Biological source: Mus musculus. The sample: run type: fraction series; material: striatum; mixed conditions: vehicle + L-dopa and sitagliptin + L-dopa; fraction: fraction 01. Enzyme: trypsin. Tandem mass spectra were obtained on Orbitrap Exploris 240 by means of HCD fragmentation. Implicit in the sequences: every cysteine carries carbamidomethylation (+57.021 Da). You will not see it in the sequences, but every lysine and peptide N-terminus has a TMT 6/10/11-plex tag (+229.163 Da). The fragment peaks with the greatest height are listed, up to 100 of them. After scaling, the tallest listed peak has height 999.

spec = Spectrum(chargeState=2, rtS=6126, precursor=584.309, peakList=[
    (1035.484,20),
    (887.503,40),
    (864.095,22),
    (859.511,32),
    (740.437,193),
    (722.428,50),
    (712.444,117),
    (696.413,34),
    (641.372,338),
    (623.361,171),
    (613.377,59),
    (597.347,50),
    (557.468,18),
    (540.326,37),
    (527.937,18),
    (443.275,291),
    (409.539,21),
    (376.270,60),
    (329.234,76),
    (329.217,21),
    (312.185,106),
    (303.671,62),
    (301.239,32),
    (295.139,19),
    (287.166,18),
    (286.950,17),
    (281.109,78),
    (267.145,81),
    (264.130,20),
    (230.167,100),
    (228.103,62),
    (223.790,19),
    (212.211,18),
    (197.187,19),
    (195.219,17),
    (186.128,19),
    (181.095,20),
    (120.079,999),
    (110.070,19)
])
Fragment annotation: 281.109 is y2 +FD | 329.234 is b1 +V | 443.275 is b2 +N | 540.326 is b3 +P | 641.372 is b4 +T | 740.437 is b5 +V | 887.503 is b6 +F | 623.361 is b4-H2O | 722.428 is b5-H2O | 301.239 is a1 | 613.377 is a4 | 712.444 is a5 | 859.511 is a6 | 267.145 is int FF-CO | 295.139 is int FF | 120.079 is imm. F | 230.167 is cleaved tag
Putative peptide: VNPTVFFD [99%]
Elemental formula: C53[13C]4H83N10[15N]O15
Calculated monoisotopic mass: 1166.6175 Da
Intensity explained: 80%
Backbone bonds with an ion: 6 of 7
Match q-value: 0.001
Protein match: Peptidyl-prolyl cis-trans isomerase A (Ppia, P17742)
Protein positions: 2-9
Cleavage: one end was not made by the enzyme
Order not shown by the fragments: F7-D8